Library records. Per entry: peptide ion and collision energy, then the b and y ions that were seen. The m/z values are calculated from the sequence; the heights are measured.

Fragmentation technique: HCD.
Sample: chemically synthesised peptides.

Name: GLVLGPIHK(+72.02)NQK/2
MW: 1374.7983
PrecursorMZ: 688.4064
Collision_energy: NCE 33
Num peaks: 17
147.113 13 y1
171.113 50 b2
270.181 71 b3
275.171 5 y2
383.265 4 b4
389.214 7 y3
468.767 18 y7^2+
497.277 45 y8^2+
553.819 32 y9^2+
589.330 25 y4
603.354 17 y10^2+
726.389 42 y5
839.473 6 y6
936.526 50 y7
993.548 100 y8
1106.632 48 y9
1205.700 7 y10

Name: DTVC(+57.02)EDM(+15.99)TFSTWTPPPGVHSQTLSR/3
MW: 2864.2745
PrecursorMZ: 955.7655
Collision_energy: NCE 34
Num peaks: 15
175.119 21 y1
217.082 17 b2
414.720 5 y7^2+
492.765 5 y9^2+
541.291 30 y10^2+
589.817 78 y11^2+
638.344 76 y12^2+
688.868 5 y13^2+
691.373 12 y6
828.432 23 y7
984.522 8 y9
1081.575 43 y10
1178.628 46 y11
1275.680 100 y12
1376.728 12 y13

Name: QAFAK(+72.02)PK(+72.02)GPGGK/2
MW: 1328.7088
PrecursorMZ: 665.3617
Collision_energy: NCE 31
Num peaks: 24
147.113 11 y1
200.103 15 b2
204.134 3 y2
261.156 4 y3
347.171 12 b3
356.703 2 y7^2+
358.208 12 y4
415.230 24 y5
418.208 5 b4
456.761 2 y8^2+
492.280 1 y9^2+
565.814 1 y10^2+
601.332 11 y11^2+
615.346 6 y6
618.325 3 b5
712.399 100 y7
715.377 1 b6
912.515 17 y8
915.493 1 b7
972.515 1 b8
983.552 13 y9
1126.589 1 b10
1130.620 15 y10
1201.658 1 y11

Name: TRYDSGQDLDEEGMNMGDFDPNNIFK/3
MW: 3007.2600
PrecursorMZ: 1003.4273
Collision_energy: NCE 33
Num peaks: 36
147.113 13 y1
258.156 7 b2
261.158 2 y4^2+
294.181 21 y2
366.706 2 y6^2+
407.265 6 y3
421.219 4 b3
462.196 7 b8^2+
518.738 1 b9^2+
521.308 8 y4
536.246 21 b4
576.252 5 b10^2+
623.278 9 b5
635.351 5 y5
640.773 4 b11^2+
680.300 5 b6
732.404 100 y6
733.805 5 b13^2+
808.358 22 b7
847.431 18 y7
856.347 6 b15^2+
921.867 4 b16^2+
923.385 59 b8
994.499 21 y8
1036.469 30 b9
1109.526 10 y9
1151.496 40 b10
1166.548 50 y10
1280.539 20 b11
1297.588 14 y11
1409.582 15 b12
1411.631 15 y12
1466.603 21 b13
1597.643 11 b14
1599.693 7 y14
1711.686 6 b15

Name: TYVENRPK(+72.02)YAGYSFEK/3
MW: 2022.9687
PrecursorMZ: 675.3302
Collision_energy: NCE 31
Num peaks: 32
147.113 26 y1
265.118 48 b2
276.155 13 y2
364.187 5 b3
382.190 1 b6^2+
423.224 6 y3
493.229 1 b4
510.256 9 y4
530.775 1 b8^2+
582.782 1 y9^2+
612.306 1 b9^2+
631.309 2 y10^2+
673.319 3 y5
709.359 5 y11^2+
730.341 8 y6
757.867 2 b12^2+
763.373 1 b6
766.381 22 y12^2+
801.378 5 y7
801.383 5 b13^2+
830.902 37 y13^2+
860.426 2 b7
880.436 100 y14^2+
961.968 5 y15^2+
964.441 3 y8
1060.542 1 b8
1164.557 1 y9
1223.605 1 b9
1261.610 4 y10
1294.643 1 b10
1514.727 1 b12
1601.759 1 b13